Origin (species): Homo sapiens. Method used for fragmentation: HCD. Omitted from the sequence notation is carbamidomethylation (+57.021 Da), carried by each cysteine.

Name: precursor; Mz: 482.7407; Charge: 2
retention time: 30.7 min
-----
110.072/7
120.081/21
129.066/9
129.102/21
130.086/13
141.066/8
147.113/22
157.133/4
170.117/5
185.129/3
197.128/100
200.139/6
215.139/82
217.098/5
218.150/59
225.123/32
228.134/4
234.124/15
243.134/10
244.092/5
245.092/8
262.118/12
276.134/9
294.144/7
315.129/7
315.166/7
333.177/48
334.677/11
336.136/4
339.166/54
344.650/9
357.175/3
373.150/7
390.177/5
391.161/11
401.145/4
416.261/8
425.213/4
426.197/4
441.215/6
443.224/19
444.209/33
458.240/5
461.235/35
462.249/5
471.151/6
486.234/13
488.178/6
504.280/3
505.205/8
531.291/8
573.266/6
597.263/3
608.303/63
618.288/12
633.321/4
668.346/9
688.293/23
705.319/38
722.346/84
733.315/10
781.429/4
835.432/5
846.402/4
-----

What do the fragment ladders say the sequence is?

For precursor m/z 482.7407 and charge 2+: neutral mass 963.467 Da.

With water plus a proton (19.018) as the starting point, the y ladder from the C-terminus reads:
y1 147.113: +128.095 = K
y2 218.150: +71.037 = A
y3 333.177: +115.027 = D
y4 461.235: +128.058 = Q
y5 608.303: +147.068 = F
y6 722.346: +114.043 = N
y7 835.432: +113.086 = L/I
Remaining mass between the last y ion and MH+: 129.04 = E

b series, read from the N-terminus, beginning at a proton (1.007):
b2 243.134: +242.127 = a gap consistent with E + L/I, or K + N
b3 357.175: +114.041 = N

The spectrum is assigned to ELNFQDAK, calculated mass 963.466 Da. The steps do not tell L from I, so the letters chosen there are not shown by the ladders.

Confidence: 0.99
Assignments: y6 at 722.346; a2 at 215.139; y5 at 608.303; y2 at 218.150; b3-H2O at 339.166; y3 at 333.177; y6-NH3 at 705.319; y4 at 461.235; y4-NH3 at 444.209; b2-H2O at 225.123; y1 at 147.113; imm. F at 120.081; y1-H2O at 129.102; y4-H2O at 443.224; int. NF-CO at 234.124; b4-H2O at 486.234; y1-NH3 at 130.086; int. NF at 262.118; int. FQD at 391.161; b2 at 243.134; int. FQ at 276.134; int. NFQD at 505.205; int. QDA at 315.129; y3-H2O at 315.166; y2-H2O at 200.139; int. NFQ at 390.177; int. QD at 244.092; y7 at 835.432; int. LN at 228.134; b3 at 357.175